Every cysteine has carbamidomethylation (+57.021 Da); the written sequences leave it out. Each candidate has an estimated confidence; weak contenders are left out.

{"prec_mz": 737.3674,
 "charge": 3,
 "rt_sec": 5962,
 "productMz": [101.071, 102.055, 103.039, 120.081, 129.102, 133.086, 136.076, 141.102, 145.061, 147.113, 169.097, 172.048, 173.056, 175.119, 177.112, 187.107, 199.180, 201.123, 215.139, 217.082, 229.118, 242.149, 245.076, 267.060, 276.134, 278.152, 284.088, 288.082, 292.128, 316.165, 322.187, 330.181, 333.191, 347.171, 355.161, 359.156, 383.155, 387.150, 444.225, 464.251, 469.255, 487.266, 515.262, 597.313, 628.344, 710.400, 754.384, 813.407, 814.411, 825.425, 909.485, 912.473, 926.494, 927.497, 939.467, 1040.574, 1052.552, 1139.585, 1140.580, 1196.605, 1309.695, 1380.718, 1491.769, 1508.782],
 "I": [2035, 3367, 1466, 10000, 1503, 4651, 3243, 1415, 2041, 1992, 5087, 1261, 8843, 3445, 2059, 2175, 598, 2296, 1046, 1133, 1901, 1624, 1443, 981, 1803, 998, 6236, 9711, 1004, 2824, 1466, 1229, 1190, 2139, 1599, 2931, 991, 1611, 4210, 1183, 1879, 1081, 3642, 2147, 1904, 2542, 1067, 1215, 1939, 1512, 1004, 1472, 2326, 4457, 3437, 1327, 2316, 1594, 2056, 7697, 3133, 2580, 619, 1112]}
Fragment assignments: immonium Q (101.071) | immonium E (102.055) | immonium F (120.081) | int PA-CO (141.102) | a1 (145.061) | int PA (169.097) | b1 (173.056) | y1 (175.119) | int SL (201.123) | int DL (229.118) | int LQ (242.149) | int FQ (276.134) | b2 (288.082) | int PAF (316.165) | y2 (322.187) | int AFQ (347.171) | a3 (359.156) | b3 (387.150) | int PAFQ (444.225) | y3 (469.255) | int PAFQA (515.262) | y4 (597.313) | int PAFQAL (628.344) | y5 (710.400) | y6 (825.425) | y16^2+ (912.473) | y7 (939.467) | y8 (1052.552) | y9 (1139.585) | y9 13C (1140.580) | y10 (1196.605) | y11 (1309.695) | y12 (1380.718) | y13-NH3 (1491.769) | y13 (1508.782)
Candidates, best first:
1. (carb)-EDVPAFQALGSLNDLQFFR (confident, 99%)
Intensity explained: 67%
Backbone bonds with an ion: 16 of 18
From protein: Zinc-alpha-2-glycoprotein (AZGP1, P25311)
Residues: 42-60
Organism: Homo sapiens
Order taken from the database: P4-F6

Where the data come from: The biological material was derived from Homo sapiens. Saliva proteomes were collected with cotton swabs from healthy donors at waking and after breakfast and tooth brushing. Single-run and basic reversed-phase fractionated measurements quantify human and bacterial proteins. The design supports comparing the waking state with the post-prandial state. The fragmentation method was HCD.